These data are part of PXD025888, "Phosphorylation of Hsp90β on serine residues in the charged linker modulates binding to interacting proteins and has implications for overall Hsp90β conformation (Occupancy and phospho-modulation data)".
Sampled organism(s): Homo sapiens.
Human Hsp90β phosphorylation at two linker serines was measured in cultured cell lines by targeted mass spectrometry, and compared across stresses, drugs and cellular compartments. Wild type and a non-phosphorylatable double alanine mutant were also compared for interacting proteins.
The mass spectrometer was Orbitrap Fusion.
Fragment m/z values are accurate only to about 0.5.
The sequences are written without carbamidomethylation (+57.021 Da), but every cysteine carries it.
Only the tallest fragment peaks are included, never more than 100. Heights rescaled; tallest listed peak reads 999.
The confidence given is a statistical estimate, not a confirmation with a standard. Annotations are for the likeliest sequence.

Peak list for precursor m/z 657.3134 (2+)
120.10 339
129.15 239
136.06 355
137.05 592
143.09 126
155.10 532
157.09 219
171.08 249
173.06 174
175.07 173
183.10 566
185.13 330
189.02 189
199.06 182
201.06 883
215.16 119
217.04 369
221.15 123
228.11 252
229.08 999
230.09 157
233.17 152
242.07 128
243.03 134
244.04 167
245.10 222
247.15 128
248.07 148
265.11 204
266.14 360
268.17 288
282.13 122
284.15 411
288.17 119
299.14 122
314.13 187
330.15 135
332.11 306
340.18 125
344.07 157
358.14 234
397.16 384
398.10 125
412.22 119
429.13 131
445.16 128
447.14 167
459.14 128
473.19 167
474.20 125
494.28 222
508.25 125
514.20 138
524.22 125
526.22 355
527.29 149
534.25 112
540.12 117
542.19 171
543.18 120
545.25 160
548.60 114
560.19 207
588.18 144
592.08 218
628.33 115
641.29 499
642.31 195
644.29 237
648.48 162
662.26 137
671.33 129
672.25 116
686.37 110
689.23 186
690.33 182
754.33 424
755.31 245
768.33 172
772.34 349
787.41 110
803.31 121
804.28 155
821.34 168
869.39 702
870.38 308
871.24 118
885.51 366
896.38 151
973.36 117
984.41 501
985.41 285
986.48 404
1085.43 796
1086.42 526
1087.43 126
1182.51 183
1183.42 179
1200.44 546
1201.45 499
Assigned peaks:
mz,ion
229.08,b2
201.06,a2
1085.43,y9
869.39,y7
137.05,y1-H2O
1200.44,y10
155.10,y1
1086.42,y9 isotope
984.41,y8
641.29,y5
1201.45,y10 isotope
754.33,y6
284.15,y2
397.16,y3
526.22,y4
870.38,y7 isotope
985.41,y8 isotope
755.31,y6 isotope
560.19,b5
642.31,y5 isotope
1182.51,y10-H2O
542.19,b5-H2O
648.48,prec-H2O^2+
527.29,y4 isotope
330.15,b3
445.16,b4
398.10,y3 isotope
508.25,y4-H2O
Peptide candidates:
1. LDTDDLDEIEK[Label:13C(6)15N(2)] [99%]
Mods: a heavy SILAC label on K11; Calculated mass: 1312.6126 Da; Error: -0.2 ppm; Backbone bonds with an ion: 10 of 10; Stretches of unproven order: none